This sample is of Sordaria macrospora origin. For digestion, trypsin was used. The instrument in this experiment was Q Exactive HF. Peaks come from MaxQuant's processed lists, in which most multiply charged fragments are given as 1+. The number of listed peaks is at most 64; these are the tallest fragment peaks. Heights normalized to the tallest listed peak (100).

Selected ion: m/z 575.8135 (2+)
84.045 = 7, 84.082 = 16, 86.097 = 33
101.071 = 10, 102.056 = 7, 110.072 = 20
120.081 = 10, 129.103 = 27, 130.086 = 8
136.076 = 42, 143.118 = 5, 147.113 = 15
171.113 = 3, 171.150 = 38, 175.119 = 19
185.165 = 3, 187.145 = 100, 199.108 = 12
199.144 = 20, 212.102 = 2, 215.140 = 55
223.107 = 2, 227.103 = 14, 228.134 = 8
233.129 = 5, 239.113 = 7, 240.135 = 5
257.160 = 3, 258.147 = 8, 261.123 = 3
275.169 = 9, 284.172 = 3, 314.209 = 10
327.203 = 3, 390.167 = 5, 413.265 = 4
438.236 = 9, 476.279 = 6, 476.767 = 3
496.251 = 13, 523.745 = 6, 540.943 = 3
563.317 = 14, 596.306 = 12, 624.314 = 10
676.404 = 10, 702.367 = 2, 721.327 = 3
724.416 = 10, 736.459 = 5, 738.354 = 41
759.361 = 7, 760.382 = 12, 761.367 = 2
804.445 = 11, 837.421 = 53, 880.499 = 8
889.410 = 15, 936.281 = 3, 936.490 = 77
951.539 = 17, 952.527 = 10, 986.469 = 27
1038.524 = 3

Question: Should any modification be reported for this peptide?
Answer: No, none.

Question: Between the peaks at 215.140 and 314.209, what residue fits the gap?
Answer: The gap is 99.069, which matches valine (V), residue mass 99.068.

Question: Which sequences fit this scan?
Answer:
1. TIVVNQGYTR: secure

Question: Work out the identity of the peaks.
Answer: y1 = 175.12, y4 = 496.25, y5 = 624.31, y6 = 738.35, y7 = 837.42, y8 = 936.49, b2 = 215.14, b3 = 314.21, y6-NH3 = 721.33, a2 = 187.15, int(VV-CO) = 171.15, int(VV) = 199.14, imm Q-NH3 = 84.05, imm L/I = 86.10, imm Q = 101.07, imm Y = 136.08